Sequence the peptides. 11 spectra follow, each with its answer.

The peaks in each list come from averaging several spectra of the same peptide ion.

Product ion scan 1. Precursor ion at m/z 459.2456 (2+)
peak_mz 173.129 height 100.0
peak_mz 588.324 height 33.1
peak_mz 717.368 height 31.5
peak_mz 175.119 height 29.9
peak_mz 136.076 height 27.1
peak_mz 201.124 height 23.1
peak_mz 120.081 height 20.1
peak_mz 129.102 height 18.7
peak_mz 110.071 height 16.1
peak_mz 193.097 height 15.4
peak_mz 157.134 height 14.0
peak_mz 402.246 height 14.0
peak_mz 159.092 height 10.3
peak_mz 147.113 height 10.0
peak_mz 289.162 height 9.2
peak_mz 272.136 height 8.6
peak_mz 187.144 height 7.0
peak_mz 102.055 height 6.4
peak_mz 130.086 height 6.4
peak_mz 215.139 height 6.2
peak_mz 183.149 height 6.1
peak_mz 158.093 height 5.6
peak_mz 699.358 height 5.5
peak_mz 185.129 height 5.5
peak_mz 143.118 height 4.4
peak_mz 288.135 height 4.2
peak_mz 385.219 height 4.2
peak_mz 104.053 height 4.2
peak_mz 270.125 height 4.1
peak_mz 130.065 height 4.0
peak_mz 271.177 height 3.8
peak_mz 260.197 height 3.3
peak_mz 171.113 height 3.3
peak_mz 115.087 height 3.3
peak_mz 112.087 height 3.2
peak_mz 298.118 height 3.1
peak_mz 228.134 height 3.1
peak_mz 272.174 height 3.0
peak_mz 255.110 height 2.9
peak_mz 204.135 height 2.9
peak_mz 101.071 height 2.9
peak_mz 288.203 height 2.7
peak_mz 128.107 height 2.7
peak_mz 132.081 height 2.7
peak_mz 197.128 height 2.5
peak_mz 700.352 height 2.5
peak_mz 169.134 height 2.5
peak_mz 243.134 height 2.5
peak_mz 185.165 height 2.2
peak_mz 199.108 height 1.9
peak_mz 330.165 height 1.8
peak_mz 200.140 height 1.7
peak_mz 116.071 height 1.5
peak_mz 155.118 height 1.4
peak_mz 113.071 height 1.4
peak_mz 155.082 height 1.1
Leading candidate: SLEWLNR
How sure: 0.99
Mods: none
From protein: Flagellar M-ring protein (fliF, P25798)
Labelled peaks: 102.06 -> imm. E | 112.09 -> imm. R-NH3 | 158.09 -> y1-NH3+ | 159.09 -> imm. W | 173.13 -> a2+ | 175.12 -> y1+ | 200.14 -> internal-LN-CO | 201.12 -> b2+ | 215.14 -> internal-LE-CO | 228.13 -> internal-LN | 243.13 -> internal-LE | 272.14 -> y2-NH3+ | 289.16 -> y2+ | 330.17 -> b3+ | 385.22 -> y3-NH3+ | 402.25 -> y3+ | 588.32 -> y4+ | 699.36 -> y5-H2O+ | 700.35 -> y5-H2O+ isotope | 717.37 -> y5+

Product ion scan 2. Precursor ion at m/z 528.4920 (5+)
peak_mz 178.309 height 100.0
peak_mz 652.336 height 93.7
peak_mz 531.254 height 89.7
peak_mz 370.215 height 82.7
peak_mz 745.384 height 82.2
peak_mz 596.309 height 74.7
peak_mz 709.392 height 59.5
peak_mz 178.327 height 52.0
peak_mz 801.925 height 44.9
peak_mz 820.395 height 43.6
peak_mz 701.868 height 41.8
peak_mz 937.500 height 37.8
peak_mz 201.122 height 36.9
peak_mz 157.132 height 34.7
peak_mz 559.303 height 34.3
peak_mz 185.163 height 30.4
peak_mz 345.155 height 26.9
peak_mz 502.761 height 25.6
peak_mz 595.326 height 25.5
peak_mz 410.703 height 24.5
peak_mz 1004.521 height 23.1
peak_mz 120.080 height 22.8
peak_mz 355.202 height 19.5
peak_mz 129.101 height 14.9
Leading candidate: RVNPELVEVLSVDALAIHEEHLR
How sure: 0.99
Mods: none
From protein: Glutamate synthase [NADPH] large chain (gltB, P09831)
Labelled peaks: 120.08 -> b2-NH3++ | 201.12 -> internal-LS | 355.20 -> b6++ | 370.22 -> b3+ | 410.70 -> y6++ | 502.76 -> y8++ | 559.30 -> y9++ | 596.31 -> b5+ | 652.34 -> y11++ | 701.87 -> y12++ | 709.39 -> b6+ | 745.38 -> y13++ | 801.93 -> y14++ | 820.40 -> y6+ | 937.50 -> b8+ | 1004.52 -> y8+

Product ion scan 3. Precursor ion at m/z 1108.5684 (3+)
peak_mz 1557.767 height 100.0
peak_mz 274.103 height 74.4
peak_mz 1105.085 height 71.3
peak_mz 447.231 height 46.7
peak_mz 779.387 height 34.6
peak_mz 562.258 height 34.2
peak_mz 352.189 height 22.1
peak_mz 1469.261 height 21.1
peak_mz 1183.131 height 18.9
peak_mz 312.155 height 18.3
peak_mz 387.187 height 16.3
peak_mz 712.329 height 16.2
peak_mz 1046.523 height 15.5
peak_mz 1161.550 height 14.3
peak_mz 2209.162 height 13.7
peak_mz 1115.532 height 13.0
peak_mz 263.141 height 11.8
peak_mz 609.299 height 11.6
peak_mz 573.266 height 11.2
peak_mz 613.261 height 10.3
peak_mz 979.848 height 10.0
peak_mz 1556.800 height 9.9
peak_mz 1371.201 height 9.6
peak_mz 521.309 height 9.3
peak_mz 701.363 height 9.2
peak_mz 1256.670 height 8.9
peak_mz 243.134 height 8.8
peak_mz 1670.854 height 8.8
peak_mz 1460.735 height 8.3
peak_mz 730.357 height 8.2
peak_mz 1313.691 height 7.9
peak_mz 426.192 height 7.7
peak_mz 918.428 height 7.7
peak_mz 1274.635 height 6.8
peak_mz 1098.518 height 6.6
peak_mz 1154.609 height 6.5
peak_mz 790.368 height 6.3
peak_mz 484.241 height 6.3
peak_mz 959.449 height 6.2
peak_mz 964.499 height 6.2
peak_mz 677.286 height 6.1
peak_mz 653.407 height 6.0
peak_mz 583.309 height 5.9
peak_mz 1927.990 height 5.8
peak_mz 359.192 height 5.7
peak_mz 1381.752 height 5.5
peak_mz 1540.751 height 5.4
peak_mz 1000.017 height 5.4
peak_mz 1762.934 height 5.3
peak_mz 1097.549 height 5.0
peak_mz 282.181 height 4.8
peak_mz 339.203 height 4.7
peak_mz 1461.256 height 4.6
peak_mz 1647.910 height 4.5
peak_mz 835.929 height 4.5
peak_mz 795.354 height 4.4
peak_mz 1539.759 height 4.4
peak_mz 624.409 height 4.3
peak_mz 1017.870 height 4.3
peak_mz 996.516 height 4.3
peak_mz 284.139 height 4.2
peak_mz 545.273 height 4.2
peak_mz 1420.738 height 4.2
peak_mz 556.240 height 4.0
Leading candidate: SGELPVDNFGVPLAGSLIPWIDKQLDN(+0.98)GQSR
How sure: 0.99
Mods: deamidation on N27
From protein: Aspartate-semialdehyde dehydrogenase (asd, P0A9Q9)
Labelled peaks: 243.13 -> internal-EL | 274.10 -> b3+ | 282.18 -> internal-PLA | 284.14 -> internal-PW | 312.16 -> internal-PVD | 339.20 -> internal-PLAG | 359.19 -> a4+ | 387.19 -> b4+ | 426.19 -> internal-PVDN | 447.23 -> y4+ | 484.24 -> b5+ | 562.26 -> y5+ | 573.27 -> internal-PVDNF | 583.31 -> b6+ | 677.29 -> y6+ | 779.39 -> y13++ | 790.37 -> y7+ | 795.35 -> b8-NH3+ | 835.93 -> y14++ | 918.43 -> y8+ | 959.45 -> b9+ | 964.50 -> y17++ | 1000.02 -> y18++ | 1046.52 -> y9+ | 1098.52 -> b11-NH3+ | 1105.09 -> y20++ | 1115.53 -> b11+ | 1161.55 -> y10+ | 1183.13 -> y22++ | 1256.67 -> y23++ | 1274.64 -> y11+ | 1313.69 -> y24++ | 1371.20 -> y25++ | 1420.74 -> y26++ | 1469.26 -> y27++ | 1539.76 -> y13-H2O+ | 1540.75 -> y13-H2O+ isotope | 1557.77 -> y13+ | 1670.85 -> y14+ | 1927.99 -> y17+ | 2209.16 -> y20+

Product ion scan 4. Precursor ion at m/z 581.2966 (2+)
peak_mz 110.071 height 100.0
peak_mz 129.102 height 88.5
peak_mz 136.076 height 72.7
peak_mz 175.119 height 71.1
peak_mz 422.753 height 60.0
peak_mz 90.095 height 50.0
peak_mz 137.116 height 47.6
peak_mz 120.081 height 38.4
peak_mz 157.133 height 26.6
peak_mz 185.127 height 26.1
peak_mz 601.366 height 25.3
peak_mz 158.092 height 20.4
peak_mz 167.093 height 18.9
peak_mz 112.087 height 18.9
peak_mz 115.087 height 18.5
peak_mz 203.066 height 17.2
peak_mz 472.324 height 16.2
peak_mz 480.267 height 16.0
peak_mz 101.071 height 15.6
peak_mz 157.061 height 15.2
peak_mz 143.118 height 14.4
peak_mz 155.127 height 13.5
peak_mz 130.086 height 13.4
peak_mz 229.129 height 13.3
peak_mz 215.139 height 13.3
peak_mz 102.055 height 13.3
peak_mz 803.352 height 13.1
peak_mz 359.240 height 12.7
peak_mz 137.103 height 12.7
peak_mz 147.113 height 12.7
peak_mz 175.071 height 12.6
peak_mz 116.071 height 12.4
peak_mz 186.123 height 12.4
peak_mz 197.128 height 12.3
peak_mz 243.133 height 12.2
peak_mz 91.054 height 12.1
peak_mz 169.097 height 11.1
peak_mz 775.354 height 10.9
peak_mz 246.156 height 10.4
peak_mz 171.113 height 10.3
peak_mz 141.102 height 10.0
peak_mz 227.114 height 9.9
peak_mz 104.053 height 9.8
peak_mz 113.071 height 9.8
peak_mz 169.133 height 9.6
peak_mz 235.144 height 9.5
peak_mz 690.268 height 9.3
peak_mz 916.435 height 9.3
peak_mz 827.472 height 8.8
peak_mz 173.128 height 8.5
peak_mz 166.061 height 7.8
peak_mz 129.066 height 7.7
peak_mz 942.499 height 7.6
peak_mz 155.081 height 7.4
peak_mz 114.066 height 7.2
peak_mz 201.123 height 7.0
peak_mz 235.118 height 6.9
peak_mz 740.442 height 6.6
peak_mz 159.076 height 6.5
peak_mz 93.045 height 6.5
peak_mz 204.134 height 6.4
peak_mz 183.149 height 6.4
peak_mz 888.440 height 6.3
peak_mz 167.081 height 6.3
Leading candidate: SDDSRELLAR
How sure: 0.99
Mods: none
From protein: ATP phosphoribosyltransferase (hisG, P60757)
Labelled peaks: 102.06 -> imm. E | 112.09 -> imm. R-NH3 | 158.09 -> y1-NH3+ | 175.07 -> a2+ | 175.12 -> y1+ | 203.07 -> b2+ | 229.13 -> y2-NH3+ | 246.16 -> y2+ | 359.24 -> y3+ | 422.75 -> y7++ | 472.32 -> y4+ | 480.27 -> y8++ | 601.37 -> y5+ | 690.27 -> b6+ | 740.44 -> y6-NH3+ | 775.35 -> a7+ | 803.35 -> b7+ | 827.47 -> y7-NH3+ | 888.44 -> a8+ | 916.44 -> b8+ | 942.50 -> y8-NH3+

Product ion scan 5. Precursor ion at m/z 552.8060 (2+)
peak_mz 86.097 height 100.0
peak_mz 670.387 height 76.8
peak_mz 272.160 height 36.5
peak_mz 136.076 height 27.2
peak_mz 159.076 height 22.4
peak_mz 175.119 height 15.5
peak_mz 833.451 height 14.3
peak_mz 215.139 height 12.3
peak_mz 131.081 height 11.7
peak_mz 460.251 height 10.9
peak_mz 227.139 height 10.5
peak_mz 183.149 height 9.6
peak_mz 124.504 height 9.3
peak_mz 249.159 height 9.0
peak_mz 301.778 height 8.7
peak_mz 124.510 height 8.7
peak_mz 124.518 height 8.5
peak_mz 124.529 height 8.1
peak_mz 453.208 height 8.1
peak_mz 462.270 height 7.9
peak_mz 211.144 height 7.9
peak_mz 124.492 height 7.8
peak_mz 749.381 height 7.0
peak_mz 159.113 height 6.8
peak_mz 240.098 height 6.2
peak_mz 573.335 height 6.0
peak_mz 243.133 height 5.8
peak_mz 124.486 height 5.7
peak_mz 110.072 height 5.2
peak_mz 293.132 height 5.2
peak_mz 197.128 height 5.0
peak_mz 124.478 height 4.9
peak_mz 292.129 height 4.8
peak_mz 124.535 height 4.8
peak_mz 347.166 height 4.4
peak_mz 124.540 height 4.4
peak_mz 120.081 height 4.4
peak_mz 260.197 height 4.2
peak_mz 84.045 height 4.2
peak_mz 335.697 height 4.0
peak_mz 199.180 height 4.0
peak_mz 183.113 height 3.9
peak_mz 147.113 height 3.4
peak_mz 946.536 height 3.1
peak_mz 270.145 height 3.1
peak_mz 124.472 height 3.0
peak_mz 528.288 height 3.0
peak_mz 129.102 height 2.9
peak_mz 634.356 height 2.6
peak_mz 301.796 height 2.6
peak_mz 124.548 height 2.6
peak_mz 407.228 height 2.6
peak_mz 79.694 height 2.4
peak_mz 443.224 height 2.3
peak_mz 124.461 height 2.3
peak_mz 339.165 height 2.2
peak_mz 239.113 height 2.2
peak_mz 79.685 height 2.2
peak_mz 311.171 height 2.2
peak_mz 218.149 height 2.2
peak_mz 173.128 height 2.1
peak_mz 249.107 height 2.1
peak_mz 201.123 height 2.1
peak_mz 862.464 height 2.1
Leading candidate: SALYPIIGDR
How sure: 0.99
Mods: none
Labelled peaks: 86.10 -> imm. L/I | 131.08 -> a2+ | 136.08 -> imm. Y | 159.08 -> b2+ | 175.12 -> y1+ | 183.15 -> internal-PI-CO | 211.14 -> internal-PI | 272.16 -> b3+ | 335.70 -> y6++ | 347.17 -> y3+ | 443.22 -> y4-NH3+ | 460.25 -> y4+ | 573.34 -> y5+ | 670.39 -> y6+ | 833.45 -> y7+ | 946.54 -> y8+

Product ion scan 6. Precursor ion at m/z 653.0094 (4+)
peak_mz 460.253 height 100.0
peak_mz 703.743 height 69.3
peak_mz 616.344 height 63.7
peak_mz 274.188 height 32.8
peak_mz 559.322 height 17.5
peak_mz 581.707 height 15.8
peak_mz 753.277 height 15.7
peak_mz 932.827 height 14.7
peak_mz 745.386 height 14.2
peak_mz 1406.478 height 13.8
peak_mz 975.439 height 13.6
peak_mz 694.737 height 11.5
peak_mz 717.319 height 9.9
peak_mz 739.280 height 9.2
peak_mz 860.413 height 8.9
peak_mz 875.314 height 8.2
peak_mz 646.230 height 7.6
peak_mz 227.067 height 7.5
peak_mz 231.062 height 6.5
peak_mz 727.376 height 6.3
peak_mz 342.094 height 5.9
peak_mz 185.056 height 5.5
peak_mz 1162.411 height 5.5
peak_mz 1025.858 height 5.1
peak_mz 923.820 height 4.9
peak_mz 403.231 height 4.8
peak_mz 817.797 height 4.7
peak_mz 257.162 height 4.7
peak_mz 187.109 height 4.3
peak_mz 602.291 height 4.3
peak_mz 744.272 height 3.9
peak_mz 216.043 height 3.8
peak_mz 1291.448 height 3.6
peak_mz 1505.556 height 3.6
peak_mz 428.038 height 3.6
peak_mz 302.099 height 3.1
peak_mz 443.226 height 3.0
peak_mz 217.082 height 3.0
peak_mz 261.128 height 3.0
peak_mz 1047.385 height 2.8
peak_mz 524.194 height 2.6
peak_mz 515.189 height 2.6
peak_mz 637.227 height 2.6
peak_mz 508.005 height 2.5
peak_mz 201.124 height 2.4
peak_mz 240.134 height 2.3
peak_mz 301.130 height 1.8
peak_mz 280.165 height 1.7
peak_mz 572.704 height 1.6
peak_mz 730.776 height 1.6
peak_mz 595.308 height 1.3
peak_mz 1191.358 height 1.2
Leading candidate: SKRDDDSY(+79.97)DEDVEDDEGVGEVR
How sure: 0.98
Mods: phosphorylation on Y8
From protein: Cell division protein ZipA (zipA, P77173)
Labelled peaks: 216.04 -> imm. Y(ph) | 231.06 -> internal-DD | 257.16 -> y2-NH3+ | 274.19 -> y2+ | 280.17 -> y5++ | 302.10 -> internal-DEG | 403.23 -> y3+ | 443.23 -> y4-NH3+ | 460.25 -> y4+ | 515.19 -> b8-H2O++ | 524.19 -> b8++ | 559.32 -> y5+ | 572.70 -> b9-H2O++ | 581.71 -> b9++ | 602.29 -> b5+ | 616.34 -> y6+ | 637.23 -> b10-H2O++ | 646.23 -> b10++ | 694.74 -> b11-H2O++ | 703.74 -> b11++ | 717.32 -> b6+ | 727.38 -> y7-H2O+ | 744.27 -> b12-H2O++ | 745.39 -> y7+ | 753.28 -> b12++ | 817.80 -> b13++ | 860.41 -> y8+ | 875.31 -> b14++ | 923.82 -> b15-H2O++ | 932.83 -> b15++ | 975.44 -> y9+ | 1025.86 -> b17++ | 1047.39 -> b8+ | 1162.41 -> b9+ | 1291.45 -> b10+ | 1406.48 -> b11+ | 1505.56 -> b12+

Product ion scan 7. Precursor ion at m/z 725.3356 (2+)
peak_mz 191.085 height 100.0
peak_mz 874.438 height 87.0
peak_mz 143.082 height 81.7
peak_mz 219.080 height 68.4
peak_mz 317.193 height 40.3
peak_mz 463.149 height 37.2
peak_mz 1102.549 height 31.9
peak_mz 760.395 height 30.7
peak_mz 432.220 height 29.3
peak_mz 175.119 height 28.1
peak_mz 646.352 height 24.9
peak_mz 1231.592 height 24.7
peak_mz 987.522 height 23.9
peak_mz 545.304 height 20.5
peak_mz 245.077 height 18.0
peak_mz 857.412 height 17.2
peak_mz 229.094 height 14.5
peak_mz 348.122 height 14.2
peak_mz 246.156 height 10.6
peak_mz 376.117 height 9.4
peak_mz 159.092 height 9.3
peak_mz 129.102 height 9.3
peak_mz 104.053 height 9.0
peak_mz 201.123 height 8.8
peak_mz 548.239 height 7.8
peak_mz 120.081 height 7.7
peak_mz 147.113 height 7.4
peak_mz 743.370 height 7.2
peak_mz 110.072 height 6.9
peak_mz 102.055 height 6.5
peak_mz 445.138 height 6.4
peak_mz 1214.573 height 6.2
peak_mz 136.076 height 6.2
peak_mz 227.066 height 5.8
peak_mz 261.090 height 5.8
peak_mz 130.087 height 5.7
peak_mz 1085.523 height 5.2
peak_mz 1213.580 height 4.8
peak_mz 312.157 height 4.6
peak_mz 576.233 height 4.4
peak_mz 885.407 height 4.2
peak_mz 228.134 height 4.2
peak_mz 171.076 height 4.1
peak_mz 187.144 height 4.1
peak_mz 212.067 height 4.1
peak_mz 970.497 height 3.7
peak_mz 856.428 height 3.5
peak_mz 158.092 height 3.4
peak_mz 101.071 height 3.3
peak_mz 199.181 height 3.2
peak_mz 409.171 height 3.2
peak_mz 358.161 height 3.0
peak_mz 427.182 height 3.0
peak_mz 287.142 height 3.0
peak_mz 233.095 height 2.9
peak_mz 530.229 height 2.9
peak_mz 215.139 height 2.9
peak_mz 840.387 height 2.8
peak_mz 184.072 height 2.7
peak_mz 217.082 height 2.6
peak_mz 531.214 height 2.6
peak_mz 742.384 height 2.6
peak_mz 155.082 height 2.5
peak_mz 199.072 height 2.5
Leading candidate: SMEDINNTIDAAR
How sure: 0.99
Mods: none
From protein: Glutamate-1-semialdehyde 2,1-aminomutase (hemL, P23893)
Labelled peaks: 102.06 -> imm. E | 104.05 -> imm. M | 143.08 -> internal-AA | 158.09 -> y1-NH3+ | 175.12 -> y1+ | 187.14 -> internal-TI-CO | 191.09 -> a2+ | 215.14 -> internal-TI | 217.08 -> internal-ED-CO | 219.08 -> b2+ | 227.07 -> internal-ED-H2O | 228.13 -> internal-IN | 229.09 -> internal-NN | 233.10 -> internal-ME-CO | 245.08 -> internal-ED | 246.16 -> y2+ | 261.09 -> internal-ME | 317.19 -> y3+ | 348.12 -> b3+ | 358.16 -> internal-EDI | 376.12 -> internal-MED | 432.22 -> y4+ | 445.14 -> b4-H2O+ | 463.15 -> b4+ | 545.30 -> y5+ | 548.24 -> a5+ | 576.23 -> b5+ | 646.35 -> y6+ | 742.38 -> y7-H2O+ | 743.37 -> y7-NH3+ | 760.40 -> y7+ | 856.43 -> y8-H2O+ | 857.41 -> y8-NH3+ | 874.44 -> y8+ | 970.50 -> y9-NH3+ | 987.52 -> y9+ | 1085.52 -> y10-NH3+ | 1102.55 -> y10+ | 1213.58 -> y11-H2O+ | 1214.57 -> y11-NH3+ | 1231.59 -> y11+

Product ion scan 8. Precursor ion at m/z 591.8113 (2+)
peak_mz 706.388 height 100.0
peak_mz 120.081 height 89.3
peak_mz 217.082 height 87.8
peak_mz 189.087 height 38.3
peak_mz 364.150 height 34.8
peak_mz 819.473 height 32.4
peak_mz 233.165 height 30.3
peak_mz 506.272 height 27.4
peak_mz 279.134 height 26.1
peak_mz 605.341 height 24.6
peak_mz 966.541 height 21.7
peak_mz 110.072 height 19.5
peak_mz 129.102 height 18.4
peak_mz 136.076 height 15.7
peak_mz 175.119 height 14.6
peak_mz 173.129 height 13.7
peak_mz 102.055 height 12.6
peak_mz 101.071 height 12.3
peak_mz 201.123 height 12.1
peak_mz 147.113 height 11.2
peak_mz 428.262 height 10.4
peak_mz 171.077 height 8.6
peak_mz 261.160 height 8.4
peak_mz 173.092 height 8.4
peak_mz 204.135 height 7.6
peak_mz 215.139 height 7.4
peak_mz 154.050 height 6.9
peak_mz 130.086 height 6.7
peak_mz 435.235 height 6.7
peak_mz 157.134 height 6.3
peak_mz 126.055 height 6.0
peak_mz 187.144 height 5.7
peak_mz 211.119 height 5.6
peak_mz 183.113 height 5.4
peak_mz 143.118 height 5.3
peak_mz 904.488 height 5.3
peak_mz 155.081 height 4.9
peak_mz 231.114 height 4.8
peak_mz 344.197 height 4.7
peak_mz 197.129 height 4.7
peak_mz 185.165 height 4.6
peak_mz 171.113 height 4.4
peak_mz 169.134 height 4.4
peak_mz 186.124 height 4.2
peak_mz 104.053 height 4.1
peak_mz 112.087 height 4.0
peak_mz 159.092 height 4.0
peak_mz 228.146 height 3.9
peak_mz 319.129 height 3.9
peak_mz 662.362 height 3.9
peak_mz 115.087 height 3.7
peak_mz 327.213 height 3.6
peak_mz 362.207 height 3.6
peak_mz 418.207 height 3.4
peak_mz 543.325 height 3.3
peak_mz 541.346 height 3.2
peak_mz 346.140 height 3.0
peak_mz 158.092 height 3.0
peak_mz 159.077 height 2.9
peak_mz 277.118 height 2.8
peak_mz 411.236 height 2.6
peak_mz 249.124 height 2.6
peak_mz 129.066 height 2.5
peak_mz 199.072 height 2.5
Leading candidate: SEFITVARPY
How sure: 0.99
Mods: none
From protein: ATP synthase subunit delta (atpH, P0ABA4)
Labelled peaks: 102.06 -> imm. E | 112.09 -> imm. R-NH3 | 120.08 -> imm. F | 136.08 -> imm. Y | 143.12 -> internal-VA-CO | 171.11 -> internal-VA | 173.13 -> internal-TV-CO | 183.11 -> internal-TV-H2O | 187.14 -> internal-IT-CO | 189.09 -> a2+ | 197.13 -> internal-IT-H2O | 199.07 -> b2-H2O+ | 201.12 -> internal-TV | 215.14 -> internal-IT | 217.08 -> b2+ | 228.15 -> internal-AR | 233.17 -> internal-FI-CO | 249.12 -> internal-EF-CO | 261.16 -> internal-FI | 277.12 -> internal-EF | 279.13 -> y2+ | 327.21 -> internal-VAR | 344.20 -> internal-FIT-H2O | 346.14 -> b3-H2O+ | 362.21 -> internal-FIT | 364.15 -> b3+ | 418.21 -> y3-NH3+ | 428.26 -> internal-TVAR | 435.24 -> y3+ | 506.27 -> y4+ | 605.34 -> y5+ | 706.39 -> y6+ | 819.47 -> y7+ | 904.49 -> b8+ | 966.54 -> y8+

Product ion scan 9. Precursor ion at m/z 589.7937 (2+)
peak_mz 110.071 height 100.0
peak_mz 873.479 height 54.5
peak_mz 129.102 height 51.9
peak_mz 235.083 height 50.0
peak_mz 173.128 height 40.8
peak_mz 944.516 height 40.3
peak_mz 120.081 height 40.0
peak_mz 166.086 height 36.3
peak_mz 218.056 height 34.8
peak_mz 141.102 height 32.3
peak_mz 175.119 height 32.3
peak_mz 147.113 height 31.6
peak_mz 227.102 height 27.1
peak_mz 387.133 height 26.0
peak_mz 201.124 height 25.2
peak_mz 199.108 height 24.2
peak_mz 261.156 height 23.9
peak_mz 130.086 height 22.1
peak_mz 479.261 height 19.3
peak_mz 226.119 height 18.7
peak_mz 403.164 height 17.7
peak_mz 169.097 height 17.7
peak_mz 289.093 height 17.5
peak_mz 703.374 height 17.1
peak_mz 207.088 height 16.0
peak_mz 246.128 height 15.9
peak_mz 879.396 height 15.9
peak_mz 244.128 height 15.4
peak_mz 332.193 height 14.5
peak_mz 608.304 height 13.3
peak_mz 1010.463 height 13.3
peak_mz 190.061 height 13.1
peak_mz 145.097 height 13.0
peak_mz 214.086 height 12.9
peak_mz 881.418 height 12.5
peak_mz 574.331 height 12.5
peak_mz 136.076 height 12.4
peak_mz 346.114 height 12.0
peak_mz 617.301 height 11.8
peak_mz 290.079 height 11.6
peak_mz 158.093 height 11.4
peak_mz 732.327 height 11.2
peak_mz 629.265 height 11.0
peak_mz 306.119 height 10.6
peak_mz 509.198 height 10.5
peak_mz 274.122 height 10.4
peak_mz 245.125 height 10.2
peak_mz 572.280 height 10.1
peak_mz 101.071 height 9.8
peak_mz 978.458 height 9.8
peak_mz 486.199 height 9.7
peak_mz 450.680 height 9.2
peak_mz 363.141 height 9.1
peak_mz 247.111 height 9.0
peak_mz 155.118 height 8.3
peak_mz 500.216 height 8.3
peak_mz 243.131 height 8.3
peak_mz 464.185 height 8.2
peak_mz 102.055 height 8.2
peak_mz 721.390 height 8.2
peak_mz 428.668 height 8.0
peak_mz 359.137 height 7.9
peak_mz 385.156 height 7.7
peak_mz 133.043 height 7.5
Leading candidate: SIVFDQAENR
How sure: 0.99
Mods: none
Labelled peaks: 101.07 -> imm. Q | 102.06 -> imm. E | 120.08 -> imm. F | 158.09 -> y1-NH3+ | 173.13 -> a2+ | 175.12 -> y1+ | 201.12 -> b2+ | 617.30 -> y5+ | 732.33 -> y6+ | 879.40 -> y7+ | 978.46 -> y8+

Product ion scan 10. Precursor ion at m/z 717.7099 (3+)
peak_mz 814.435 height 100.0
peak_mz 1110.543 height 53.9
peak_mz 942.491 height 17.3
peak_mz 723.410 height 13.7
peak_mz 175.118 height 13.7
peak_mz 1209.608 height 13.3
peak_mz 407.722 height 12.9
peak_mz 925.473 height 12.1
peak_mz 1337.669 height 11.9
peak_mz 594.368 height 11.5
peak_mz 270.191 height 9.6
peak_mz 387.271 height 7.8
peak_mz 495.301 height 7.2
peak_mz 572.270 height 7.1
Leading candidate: RLPQVEGTGGDVQPSQDLVR
How sure: 0.90
Mods: none
From protein: Chaperone protein ClpB (clpB, P63284)
Labelled peaks: 175.12 -> y1+ | 270.19 -> b2+ | 387.27 -> y3+ | 407.72 -> y7++ | 495.30 -> b4+ | 594.37 -> b5+ | 723.41 -> b6+ | 814.44 -> y7+ | 925.47 -> y8-NH3+ | 942.49 -> y8+ | 1110.54 -> b11+ | 1209.61 -> b12+ | 1337.67 -> b13+

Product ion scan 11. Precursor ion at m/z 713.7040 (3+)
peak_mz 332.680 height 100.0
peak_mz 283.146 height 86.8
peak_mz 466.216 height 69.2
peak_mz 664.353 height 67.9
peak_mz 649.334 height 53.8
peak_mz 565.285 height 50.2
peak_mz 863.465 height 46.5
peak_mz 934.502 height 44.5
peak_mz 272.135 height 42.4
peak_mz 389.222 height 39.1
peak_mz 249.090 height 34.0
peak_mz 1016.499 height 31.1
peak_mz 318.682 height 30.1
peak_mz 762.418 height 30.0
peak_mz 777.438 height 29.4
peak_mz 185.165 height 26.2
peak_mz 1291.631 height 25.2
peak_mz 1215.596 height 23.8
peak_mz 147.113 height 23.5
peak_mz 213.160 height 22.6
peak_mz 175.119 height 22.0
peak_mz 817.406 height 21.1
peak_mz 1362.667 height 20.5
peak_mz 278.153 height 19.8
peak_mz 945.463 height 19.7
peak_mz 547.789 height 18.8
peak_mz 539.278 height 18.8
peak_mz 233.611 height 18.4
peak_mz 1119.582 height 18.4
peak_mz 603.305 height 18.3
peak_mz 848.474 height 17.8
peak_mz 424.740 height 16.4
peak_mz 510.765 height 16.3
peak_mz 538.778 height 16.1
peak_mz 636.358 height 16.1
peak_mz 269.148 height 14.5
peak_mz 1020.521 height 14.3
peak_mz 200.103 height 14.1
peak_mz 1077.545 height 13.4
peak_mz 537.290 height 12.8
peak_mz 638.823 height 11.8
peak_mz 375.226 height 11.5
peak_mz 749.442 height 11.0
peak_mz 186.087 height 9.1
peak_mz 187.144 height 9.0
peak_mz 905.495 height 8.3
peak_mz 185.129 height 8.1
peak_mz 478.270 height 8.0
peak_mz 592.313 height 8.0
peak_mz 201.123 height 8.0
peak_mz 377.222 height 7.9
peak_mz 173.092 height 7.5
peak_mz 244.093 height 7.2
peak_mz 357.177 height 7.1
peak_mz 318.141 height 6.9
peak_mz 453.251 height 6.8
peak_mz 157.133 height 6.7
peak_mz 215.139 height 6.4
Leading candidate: RN(+0.98)GHVVIAGDGQATLGNTVMK
How sure: 0.99
Mods: deamidation on N2
From protein: ATP-dependent protease subunit HslV (hslV, P0A7B8)
Labelled peaks: 147.11 -> y1+ | 157.13 -> internal-IA-CO | 173.09 -> internal-AT | 185.13 -> internal-IA | 185.17 -> internal-VI-CO | 186.09 -> internal-GQ | 187.14 -> internal-TL-CO | 200.10 -> internal-QA | 201.12 -> internal-TV | 213.16 -> internal-VI | 215.14 -> internal-TL | 233.61 -> b4++ | 244.09 -> internal-AGD | 272.14 -> b2+ | 278.15 -> y2+ | 283.15 -> b5++ | 332.68 -> b6++ | 357.18 -> internal-IAGD | 377.22 -> y3+ | 389.22 -> b7++ | 424.74 -> b8++ | 453.25 -> b9++ | 466.22 -> b4+ | 478.27 -> y4+ | 510.77 -> b10++ | 537.29 -> a5+ | 539.28 -> b11++ | 565.29 -> b5+ | 592.31 -> y5+ | 603.31 -> b12++ | 636.36 -> a6+ | 638.82 -> b13++ | 649.33 -> y6+ | 664.35 -> b6+ | 749.44 -> a7+ | 762.42 -> y7+ | 777.44 -> b7+ | 848.47 -> b8+ | 863.47 -> y8+ | 905.50 -> b9+ | 934.50 -> y9+ | 1020.52 -> b10+ | 1077.55 -> b11+ | 1119.58 -> y11+ | 1291.63 -> y13+ | 1362.67 -> y14+

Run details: Biological source: Escherichia coli. Frag. method: HCD.